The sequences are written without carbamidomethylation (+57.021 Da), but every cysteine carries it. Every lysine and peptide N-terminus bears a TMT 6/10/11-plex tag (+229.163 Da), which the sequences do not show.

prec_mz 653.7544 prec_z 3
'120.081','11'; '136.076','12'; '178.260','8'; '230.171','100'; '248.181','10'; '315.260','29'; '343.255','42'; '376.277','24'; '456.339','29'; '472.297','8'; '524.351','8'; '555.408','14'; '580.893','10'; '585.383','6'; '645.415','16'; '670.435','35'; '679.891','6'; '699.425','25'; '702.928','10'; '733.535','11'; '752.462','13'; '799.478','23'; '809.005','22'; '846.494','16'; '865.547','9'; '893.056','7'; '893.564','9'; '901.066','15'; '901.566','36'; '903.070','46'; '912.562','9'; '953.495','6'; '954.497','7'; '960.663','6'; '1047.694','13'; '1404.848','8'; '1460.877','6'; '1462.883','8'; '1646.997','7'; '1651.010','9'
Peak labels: 230.171 tag ion | 315.260 a1 | 343.255 b1 | 376.277 y1 | 456.339 b2 | 524.351 y5²⁺ | 555.408 b3 | 580.893 y6²⁺ | 645.415 y7²⁺ | 670.435 b4 | 702.928 y8²⁺ | 733.535 y2 | 752.462 y9²⁺ | 799.478 b5 | 809.005 y10²⁺ | 912.562 b6 | 960.663 y4 | 1047.694 y5 | 1404.848 y8
Possible peptides: {"ILVDELSNLKK": 0.99}
Modified residues: only the fixed ones
Monoisotopic mass: 1958.2384 Da
Mass error: +1.5 ppm
Share of listed intensity explained: 61%
Bonds covered: 9 of 10
Protein match: ASNSD1 upstream open reading frame protein (Asdurf, A0A9J7FBW0)

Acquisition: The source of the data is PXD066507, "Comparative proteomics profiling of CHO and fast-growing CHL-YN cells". The sample derives from Cricetulus griseus. The sample: tmt channels: CHO-K1-IgG cells, CHL-YN-IgG cells, lung tissue (triplicates); fraction: 24. Cleavage enzyme: trypsin. Instrument: Orbitrap Fusion Lumos, HCD.